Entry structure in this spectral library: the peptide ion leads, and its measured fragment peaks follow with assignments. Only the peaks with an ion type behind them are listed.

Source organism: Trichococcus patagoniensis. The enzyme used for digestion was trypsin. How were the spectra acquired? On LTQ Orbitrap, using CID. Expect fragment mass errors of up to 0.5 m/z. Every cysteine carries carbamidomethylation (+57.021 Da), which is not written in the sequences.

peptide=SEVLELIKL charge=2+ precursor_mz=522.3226
[
216.8 1083 "b2",
242.1 777 "y2-H2O",
486.2 4603 "y4",
512.9 9999 "prec-H2O²⁺",
558.2 588 "b5",
671.3 3746 "b6",
728.4 3033 "y6",
784.4 6018 "b7",
827.7 1179 "y7"
]
Confidence: fairly confident